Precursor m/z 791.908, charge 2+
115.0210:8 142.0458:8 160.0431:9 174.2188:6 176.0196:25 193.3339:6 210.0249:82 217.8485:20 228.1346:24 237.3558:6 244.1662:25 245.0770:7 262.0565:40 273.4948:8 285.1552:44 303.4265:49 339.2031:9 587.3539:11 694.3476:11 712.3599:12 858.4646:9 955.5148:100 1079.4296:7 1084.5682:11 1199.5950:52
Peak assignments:
| m/z | ion |
|---|---|
| 244.1662 | y(2) |
| 587.3539 | y(5) |
| 858.4646 | y(8) |
| 955.5148 | y(9) |
| 1084.5682 | y(10) |
| 1199.5950 | y(11) |
| 228.1346 | b(2) |
| 285.1552 | b(3) |
| 245.0770 | DE internal |
Candidates:
#1 LNGVDEPAAESKQPK (confidence 0.99)
Theoretical neutral mass: 1581.7999 Da
Measured neutral mass: 1581.801 Da

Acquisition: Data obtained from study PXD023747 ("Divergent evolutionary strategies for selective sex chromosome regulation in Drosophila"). The sample is from Drosophila virilis. The study asks how the dosage compensation complex selects X-chromosome binding sites in Drosophila virilis compared with D. melanogaster. FLAG-tagged virilis MSL2 was affinity-purified and its interacting proteins identified by label-free mass spectrometry against FLAG-only control pull-downs, with 4 biological replicates each. Recorded for this sample: treatment: FLAG-only control pull-down; extract: anti-FLAG affinity purification, on-bead tryptic digest. Cleavage enzyme: trypsin. Setup: Q Exactive HF, HCD.